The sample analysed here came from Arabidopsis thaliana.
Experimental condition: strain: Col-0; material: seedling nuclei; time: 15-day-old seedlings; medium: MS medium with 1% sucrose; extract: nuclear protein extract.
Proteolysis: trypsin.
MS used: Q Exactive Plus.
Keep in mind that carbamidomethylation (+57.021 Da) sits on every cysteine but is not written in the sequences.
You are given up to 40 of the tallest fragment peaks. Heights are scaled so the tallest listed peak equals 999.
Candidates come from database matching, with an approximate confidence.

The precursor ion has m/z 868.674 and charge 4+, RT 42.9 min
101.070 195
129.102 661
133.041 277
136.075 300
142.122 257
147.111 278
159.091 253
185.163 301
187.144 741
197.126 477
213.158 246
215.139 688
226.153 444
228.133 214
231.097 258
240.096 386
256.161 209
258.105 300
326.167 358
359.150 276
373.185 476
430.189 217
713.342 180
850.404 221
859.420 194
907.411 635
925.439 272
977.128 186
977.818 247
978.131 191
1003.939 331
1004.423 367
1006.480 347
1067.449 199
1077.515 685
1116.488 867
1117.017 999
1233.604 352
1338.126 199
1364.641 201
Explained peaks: {"147.111": "y1", "713.342": "y6", "850.404": "y7", "1067.449": "y9", "1003.939": "y18^2", "1116.488": "y20^2", "977.128": "y27^3", "215.139": "b2", "129.102": "y1-18", "197.126": "b2-18", "326.167": "b3-18", "187.144": "a2", "228.133": "internal AGV", "430.189": "internal TEQA", "101.070": "imm(Q)", "133.041": "imm(C(cam))", "136.075": "imm(Y)", "159.091": "imm(W)"}
Proposed peptides: {"ITEQAGVVLTLDPKPIEGDWNGAGCHTNYSTK": "possible, 60%", "other": "possible, 40%"}